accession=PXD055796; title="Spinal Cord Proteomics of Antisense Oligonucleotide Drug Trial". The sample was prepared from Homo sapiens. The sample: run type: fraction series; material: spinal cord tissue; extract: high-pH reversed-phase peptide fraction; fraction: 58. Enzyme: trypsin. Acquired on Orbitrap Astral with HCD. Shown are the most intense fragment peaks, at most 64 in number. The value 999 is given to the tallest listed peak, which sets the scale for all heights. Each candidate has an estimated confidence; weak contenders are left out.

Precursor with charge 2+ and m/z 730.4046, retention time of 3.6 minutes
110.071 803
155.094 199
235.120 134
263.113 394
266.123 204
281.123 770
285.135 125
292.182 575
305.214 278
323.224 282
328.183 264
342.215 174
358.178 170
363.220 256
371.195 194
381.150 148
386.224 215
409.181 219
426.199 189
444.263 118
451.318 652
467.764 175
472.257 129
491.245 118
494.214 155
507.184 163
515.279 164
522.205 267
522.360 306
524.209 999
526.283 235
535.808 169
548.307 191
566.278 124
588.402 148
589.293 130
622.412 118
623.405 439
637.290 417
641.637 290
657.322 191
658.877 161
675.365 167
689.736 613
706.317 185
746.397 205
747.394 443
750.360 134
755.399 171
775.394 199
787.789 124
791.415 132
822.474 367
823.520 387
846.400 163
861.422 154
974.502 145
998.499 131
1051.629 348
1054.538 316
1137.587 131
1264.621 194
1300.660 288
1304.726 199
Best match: (ac)-THQDLSITAK(tmtpro)
Match confidence: high, 99%
Formula: C57[13C]7H107N15[15N]2O21; Monoisotopic mass: 1458.8003 Da; Error: -3.9 ppm; Intensity explained: 40%; Cleavages seen: 8 of 9; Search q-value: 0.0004; Protein: Mitochondrial glutamate carrier 2 (SLC25A18, Q9H1K4); Location: 2-11; Order not fixed by the main ion series: S6-I7
Identified fragments:
524.209: b4
110.071: immonium H
281.123: b2
451.318: y1
623.405: y3
637.290: b5
263.113: b2-H2O
823.520: y5
1051.629: y7
522.360: y2
305.214: whole tag
409.181: b3
706.317: b6-H2O
507.184: b4-NH3
658.877: y9²⁺
381.150: internal HQD